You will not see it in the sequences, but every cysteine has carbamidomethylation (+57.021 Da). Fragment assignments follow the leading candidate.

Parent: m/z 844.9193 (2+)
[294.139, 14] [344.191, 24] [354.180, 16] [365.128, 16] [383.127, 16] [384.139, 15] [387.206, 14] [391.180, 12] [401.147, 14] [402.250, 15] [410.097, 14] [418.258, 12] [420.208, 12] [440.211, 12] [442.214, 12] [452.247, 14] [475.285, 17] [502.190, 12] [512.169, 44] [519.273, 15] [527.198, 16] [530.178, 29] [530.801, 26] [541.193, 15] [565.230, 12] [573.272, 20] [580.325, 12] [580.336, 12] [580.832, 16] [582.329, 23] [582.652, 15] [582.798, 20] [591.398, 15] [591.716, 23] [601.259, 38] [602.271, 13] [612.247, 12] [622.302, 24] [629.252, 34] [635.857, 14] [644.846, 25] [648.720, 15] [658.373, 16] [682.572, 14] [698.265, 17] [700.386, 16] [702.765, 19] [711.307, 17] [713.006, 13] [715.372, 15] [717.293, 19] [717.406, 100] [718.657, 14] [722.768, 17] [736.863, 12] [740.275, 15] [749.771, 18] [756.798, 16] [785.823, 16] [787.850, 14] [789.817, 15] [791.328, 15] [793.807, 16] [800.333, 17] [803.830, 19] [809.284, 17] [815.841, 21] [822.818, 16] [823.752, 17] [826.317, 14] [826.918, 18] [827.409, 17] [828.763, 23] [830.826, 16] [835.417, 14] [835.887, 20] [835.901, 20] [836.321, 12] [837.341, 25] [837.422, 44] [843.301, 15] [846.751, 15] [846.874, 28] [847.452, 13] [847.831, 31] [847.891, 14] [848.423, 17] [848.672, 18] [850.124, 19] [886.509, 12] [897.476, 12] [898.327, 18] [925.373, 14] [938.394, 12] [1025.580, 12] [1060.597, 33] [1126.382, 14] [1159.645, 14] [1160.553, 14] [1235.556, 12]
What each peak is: 418.26 is y4 | 717.41 is y7 | 1060.60 is y10 | 530.80 is y10(2+) | 1159.65 is y11 | 580.34 is y11(2+) | 644.85 is y12(2+) | 401.15 is b4 | 530.18 is b5 | 629.25 is b6 | 700.39 is y7-NH3 | 635.86 is y12-H2O(2+) | 715.37 is y14-NH3(2+) | 512.17 is b5-H2O | 698.27 is b7-H2O | 826.32 is b8-H2O | 502.19 is a5 | 601.26 is a6 | 835.90 is precursor-H2O(2+)
Rank 1: (-17.03)-QMGTEVSQKPTTSALK 90%
Mods: cyclisation to pyroglutamate on the N-terminus | Elemental formula: C71H121N19O26S | Error: -12.5 ppm | Intensity explained: 27% | Bond coverage: 5 of 15 | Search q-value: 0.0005 | Residues the ladder does not order: Q1-T4, S7-K9, P10-T12, S13-K16

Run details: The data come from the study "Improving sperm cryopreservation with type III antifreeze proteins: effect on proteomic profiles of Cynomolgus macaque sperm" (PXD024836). Experimental condition: organism: Macaca fascicularis; material: sperm. Cleaved with trypsin. Instrument = timsTOF Pro.